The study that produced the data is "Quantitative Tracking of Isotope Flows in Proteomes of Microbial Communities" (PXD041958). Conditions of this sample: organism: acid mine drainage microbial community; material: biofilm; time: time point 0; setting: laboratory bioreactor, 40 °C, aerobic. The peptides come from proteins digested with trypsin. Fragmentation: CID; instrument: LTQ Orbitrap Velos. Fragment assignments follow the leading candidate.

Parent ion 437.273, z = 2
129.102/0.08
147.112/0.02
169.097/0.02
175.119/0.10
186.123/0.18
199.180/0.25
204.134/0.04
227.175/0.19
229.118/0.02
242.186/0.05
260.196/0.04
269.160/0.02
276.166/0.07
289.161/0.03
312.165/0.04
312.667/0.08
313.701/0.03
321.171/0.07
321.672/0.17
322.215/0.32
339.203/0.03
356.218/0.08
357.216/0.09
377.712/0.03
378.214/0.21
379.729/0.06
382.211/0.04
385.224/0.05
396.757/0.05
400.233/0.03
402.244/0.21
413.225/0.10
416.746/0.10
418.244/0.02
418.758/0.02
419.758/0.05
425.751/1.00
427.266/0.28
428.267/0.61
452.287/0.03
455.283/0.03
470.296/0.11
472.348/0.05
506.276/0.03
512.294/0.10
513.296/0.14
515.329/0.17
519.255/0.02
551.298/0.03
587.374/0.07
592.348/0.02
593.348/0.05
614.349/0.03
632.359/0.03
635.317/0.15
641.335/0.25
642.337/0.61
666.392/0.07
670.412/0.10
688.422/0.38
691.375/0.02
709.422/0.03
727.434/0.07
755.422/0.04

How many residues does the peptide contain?
8 residues.

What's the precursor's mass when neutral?
M = (m/z − 1.00728) × 2 = 872.531 Da.

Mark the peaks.
y1-18 (129.102), y1 (147.112), b2-17 (169.097), b2 (186.123), y2-18 (242.186), y2 (260.196), b3-18 (269.160), precursor-18^2 (428.267), y4 (472.348), y5 (587.374), b6 (614.349), y6-18 (670.412), y6 (688.422), b7-18 (709.422), b7 (727.434)

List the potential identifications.
#1 GKTN(deam)VILK (0.99)

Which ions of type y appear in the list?
y1, y2, y4, y5 and y6.